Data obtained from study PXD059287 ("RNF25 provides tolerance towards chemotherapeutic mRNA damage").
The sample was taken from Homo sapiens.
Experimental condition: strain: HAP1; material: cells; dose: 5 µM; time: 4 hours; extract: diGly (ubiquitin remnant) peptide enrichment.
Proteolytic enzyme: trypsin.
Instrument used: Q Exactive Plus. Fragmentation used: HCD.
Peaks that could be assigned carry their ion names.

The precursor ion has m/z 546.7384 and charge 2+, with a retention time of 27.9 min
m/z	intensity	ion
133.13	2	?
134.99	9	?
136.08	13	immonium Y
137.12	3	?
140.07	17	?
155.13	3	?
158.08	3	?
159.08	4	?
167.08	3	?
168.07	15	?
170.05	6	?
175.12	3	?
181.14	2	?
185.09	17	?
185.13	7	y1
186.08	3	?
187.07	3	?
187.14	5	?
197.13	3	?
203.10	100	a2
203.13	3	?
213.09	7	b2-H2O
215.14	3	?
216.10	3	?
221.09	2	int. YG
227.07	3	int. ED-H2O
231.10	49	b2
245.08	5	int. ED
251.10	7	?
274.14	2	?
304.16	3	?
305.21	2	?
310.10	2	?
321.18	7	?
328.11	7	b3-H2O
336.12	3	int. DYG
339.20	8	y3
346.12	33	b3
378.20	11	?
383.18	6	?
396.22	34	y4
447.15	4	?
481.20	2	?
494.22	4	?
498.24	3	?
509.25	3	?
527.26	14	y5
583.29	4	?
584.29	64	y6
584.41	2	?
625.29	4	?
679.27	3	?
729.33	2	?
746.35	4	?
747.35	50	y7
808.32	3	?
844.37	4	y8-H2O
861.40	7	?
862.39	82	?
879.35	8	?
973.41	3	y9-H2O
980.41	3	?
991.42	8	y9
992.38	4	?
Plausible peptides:
* TEDYGMGPGR(+10.01), probability 0.99
Modifications: a heavy SILAC label on R10
Molecular formula: C38[13C]6H67N9[15N]4O17S
Calculated monoisotopic mass: 1091.4581 Da
Intensity explained: 58%
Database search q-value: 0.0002
Taxon: Homo sapiens
Residues whose order the peaks leave open: P8-G9